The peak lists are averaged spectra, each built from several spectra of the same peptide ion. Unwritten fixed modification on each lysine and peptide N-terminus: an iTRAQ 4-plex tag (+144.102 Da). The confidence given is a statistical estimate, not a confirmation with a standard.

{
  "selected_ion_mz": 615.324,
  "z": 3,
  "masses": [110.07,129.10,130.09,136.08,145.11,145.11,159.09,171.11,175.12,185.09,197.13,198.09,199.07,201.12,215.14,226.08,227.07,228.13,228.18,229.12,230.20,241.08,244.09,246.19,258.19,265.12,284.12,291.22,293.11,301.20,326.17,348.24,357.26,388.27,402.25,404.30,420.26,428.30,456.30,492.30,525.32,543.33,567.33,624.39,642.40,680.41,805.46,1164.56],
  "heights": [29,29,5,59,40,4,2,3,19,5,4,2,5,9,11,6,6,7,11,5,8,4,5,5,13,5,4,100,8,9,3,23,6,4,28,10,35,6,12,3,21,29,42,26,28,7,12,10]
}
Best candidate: PTISVYEDDLFEK
Estimated confidence: 0.99
Calculated mass: 1842.9495 Da
Peak labels: y1 291.22 | imm. Y 136.08 | y3 567.33 | whole tag 145.11 | y2 420.26 | b4 543.33 | y2-H2O 402.25 | b5 642.40 | b5-H2O 624.39 | b4-H2O 525.32 | b3 456.30 | b6 805.46 | int(TI) 215.14 | b9 1164.56 | int(IS) 201.12 | int(YE) 293.11 | y4 680.41 | a3 428.30 | int(YE-CO) 265.12 | int(DL) 229.12 | int(TI-H2O) 197.13

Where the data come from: The analysed material came from Plasmodium falciparum. Fragmentation: HCD.